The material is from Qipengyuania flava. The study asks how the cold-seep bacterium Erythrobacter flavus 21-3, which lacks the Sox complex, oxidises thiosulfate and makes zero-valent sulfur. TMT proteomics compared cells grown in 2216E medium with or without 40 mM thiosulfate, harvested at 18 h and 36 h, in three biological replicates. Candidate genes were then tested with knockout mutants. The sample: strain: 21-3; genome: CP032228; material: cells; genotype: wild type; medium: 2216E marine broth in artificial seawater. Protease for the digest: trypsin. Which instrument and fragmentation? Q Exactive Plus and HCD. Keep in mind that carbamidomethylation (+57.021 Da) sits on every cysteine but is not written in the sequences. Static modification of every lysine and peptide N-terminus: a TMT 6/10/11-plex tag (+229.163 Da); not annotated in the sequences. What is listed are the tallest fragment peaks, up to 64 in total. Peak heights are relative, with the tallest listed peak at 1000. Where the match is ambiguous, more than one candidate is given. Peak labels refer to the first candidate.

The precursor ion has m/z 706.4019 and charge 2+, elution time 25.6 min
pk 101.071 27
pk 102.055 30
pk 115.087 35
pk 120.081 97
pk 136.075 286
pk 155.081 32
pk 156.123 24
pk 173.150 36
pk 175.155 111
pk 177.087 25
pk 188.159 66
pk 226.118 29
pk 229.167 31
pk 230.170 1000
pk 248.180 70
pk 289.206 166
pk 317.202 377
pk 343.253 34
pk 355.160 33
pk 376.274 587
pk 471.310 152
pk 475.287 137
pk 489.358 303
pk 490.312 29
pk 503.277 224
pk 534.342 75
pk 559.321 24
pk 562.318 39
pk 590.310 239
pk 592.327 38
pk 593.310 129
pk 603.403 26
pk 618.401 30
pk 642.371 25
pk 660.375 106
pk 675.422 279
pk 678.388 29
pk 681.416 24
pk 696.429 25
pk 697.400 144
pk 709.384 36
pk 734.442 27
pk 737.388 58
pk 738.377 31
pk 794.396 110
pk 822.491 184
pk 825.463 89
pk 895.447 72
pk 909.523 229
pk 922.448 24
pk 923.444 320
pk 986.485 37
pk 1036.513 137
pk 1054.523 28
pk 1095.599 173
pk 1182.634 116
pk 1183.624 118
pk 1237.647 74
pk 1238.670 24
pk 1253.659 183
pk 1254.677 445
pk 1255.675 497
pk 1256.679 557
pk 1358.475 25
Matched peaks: 102.055 imm E, 120.081 imm F, 230.170 whole tag, 289.206 a_1, 317.202 b_1, 376.274 y_1, 475.287 a_2, 489.358 y_2, 503.277 b_2, 562.318 a_3, 590.310 b_3, 618.401 y_3, 675.422 y_4, 697.400 precursor-H2O 2+, 709.384 a_4, 737.388 b_4, 794.396 b_5, 822.491 y_5, 895.447 a_6, 909.523 y_6, 923.444 b_6, 1095.599 y_7
Proposed peptide: SWSFGEIK
Match confidence: 0.99
Next best: n/a
Modifications: only the fixed ones; Formula: C61[13C]8H104N12[15N]2O17; Theoretical neutral mass: 1410.7913 Da; Error: -1.5 ppm; Explained intensity: 55%; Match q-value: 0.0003; Order not shown by the fragments: none